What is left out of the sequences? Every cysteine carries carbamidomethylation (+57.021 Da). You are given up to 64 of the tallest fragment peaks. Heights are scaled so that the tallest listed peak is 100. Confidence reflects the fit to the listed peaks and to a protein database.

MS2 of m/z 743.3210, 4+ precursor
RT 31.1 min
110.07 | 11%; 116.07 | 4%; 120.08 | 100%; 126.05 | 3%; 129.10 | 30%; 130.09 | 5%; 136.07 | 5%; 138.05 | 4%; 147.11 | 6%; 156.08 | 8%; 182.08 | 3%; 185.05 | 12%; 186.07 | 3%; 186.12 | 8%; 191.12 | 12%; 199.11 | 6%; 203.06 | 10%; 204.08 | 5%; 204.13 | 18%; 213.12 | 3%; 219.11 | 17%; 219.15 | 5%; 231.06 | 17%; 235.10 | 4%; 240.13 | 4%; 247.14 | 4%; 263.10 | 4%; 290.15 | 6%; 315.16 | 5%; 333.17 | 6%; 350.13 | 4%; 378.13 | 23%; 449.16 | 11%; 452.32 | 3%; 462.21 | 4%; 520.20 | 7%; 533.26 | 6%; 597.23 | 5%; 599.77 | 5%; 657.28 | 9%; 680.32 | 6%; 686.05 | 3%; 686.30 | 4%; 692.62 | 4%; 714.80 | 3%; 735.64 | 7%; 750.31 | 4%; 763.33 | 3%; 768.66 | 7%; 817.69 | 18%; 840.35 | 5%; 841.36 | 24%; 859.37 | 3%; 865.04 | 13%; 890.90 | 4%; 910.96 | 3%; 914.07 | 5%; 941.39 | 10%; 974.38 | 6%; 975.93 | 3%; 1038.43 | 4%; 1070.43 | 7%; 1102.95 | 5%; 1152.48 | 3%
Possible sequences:
  DDFAAFVEKCCKADDKETCFAEEGK - 0.99
Chemical formula: C125H188N32O46S3 | Share of listed intensity explained: 82% | Protein match: Albumin (ALB, P02768) | Organism: Homo sapiens | Residues whose order the peaks leave open: C10-K12
What each peak is:
120.08: immonium F
129.10: y1-H2O
130.09: y1-NH3
147.11: y1
186.12: y2-H2O
191.12: int FA-CO
203.06: a2
204.13: y2
219.11: int FA
219.15: int FV-CO
231.06: b2
235.10: int DF-CO
247.14: int FV
263.10: int DF
290.15: int FAA
315.16: y3-H2O
333.17: y3
350.13: a3
378.13: b3
449.16: b4
462.21: y4
520.20: b5
533.26: y5
599.77: y10++
657.28: y11++
680.32: y6
692.62: y17+++
714.80: y12++
735.64: y18+++
750.31: y13++
768.66: y19+++
817.69: y20+++
840.35: y7
841.36: y21+++
865.04: y22+++
914.07: y23+++
941.39: y8
974.38: y16++
1038.43: y17++
1070.43: y9
1102.95: y18++
1152.48: y19++

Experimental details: The sample was obtained from Homo sapiens. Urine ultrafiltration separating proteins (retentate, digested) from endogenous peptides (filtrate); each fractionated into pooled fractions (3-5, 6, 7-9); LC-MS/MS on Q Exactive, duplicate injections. The sample: material: urine; clinical group: healthy; extract: endogenous peptide fraction (ultrafiltrate); fraction: fraction 7-9; method: LC-MS/MS, Q Exactive. Fragmentation = HCD.